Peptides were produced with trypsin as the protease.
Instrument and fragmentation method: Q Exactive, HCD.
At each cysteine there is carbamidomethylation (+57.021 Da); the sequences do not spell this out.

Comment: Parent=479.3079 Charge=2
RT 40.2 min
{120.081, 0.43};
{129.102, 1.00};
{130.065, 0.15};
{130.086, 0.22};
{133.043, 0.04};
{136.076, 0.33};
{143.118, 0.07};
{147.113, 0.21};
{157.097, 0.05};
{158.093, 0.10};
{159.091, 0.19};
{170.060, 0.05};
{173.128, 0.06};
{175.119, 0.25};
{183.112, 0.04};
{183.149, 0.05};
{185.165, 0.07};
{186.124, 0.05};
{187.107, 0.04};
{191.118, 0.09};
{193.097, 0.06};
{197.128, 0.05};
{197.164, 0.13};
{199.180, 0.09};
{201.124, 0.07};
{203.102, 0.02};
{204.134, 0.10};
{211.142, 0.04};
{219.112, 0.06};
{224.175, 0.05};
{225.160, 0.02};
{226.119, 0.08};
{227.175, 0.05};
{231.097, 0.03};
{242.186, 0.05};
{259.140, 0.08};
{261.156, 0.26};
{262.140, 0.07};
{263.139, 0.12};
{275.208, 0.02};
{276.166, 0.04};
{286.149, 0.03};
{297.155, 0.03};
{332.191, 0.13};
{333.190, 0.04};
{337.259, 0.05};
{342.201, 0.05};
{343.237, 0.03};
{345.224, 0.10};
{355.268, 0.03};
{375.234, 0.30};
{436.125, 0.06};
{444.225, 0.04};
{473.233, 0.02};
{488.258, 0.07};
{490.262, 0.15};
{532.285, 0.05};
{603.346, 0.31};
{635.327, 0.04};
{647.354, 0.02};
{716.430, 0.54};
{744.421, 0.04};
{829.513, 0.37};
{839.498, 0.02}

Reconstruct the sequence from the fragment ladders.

From precursor m/z 479.3079 and charge 2+, the neutral mass comes to 956.601 Da.

Reading the y ions from the C-terminus, with water plus a proton (19.018) as the start:
y1 175.119: +156.101 = R
y2 276.166: +101.047 = T
y3 375.234: +99.068 = V
y4 490.262: +115.028 = D
y5 603.346: +113.084 = L/I
y6 716.430: +113.084 = L/I
y7 829.513: +113.083 = L/I
What remains between the final y ion and the whole peptide (MH+)? 128.10 = K

b ions: N-terminus first, starting mass one proton (1.007):
b2 242.186: +241.179 = a gap consistent with K + L/I
b3 355.268: +113.082 = L/I

The peptide KLIIDVTR is the match, with a theoretical mass of 956.602 Da. These steps cannot tell L from I.

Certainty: very strong
Labelled peaks: y(1)-17 = 158.09; y(1) = 175.12; b(2)-18 = 224.18; b(2)-17 = 225.16; b(2) = 242.19; y(2)-17 = 259.14; y(2) = 276.17; b(3)-18 = 337.26; internal IID = 342.20; b(3) = 355.27; y(3) = 375.23; y(4)-17 = 473.23; y(4) = 490.26; y(5) = 603.35; y(6) = 716.43; y(7) = 829.51